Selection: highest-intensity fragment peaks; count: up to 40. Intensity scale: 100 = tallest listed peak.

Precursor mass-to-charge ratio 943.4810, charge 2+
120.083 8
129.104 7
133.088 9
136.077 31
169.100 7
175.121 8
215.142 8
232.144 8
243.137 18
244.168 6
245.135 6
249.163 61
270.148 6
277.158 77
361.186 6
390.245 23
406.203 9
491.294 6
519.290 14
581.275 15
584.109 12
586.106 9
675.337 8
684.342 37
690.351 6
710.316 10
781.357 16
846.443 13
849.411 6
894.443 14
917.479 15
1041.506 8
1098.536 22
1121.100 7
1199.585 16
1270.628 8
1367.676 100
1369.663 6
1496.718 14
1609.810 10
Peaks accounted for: {"175.121": "y1", "232.144": "y2", "361.186": "y3", "581.275": "y5", "710.316": "y6", "781.357": "y7", "894.443": "y8", "1041.506": "y9", "1098.536": "y10", "1199.585": "y11", "1270.628": "y12", "1367.676": "y13", "684.342": "y13++", "1496.718": "y14", "1609.810": "y15", "277.158": "b2", "390.245": "b3", "519.290": "b4", "675.337": "y13-H2O++", "249.163": "a2", "491.294": "a4", "169.100": "PA internal", "215.142": "IE-CO internal", "243.137": "IE internal", "270.148": "PAT internal", "120.083": "imm F", "136.077": "imm Y"}
Sequence: YIIEPATGFLAEGYEGR (99%)
Modifications: none; Elemental formula: C87H128N20O27; Precursor error: +11.5 ppm; Intensity explained: 84%; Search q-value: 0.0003; Protein: Coenzyme A biosynthesis bifunctional protein CoaBC (coaBC, A0AAW9JXM5); Protein's organism: Carnobacterium maltaromaticum

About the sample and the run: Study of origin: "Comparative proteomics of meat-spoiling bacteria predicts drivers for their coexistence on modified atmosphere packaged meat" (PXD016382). Sample conditions: material: bacterial cells; medium: meat simulation medium; time: exponential growth phase. Proteins were digested with trypsin. MS/MS on Q Exactive HF-X, fragmentation by HCD.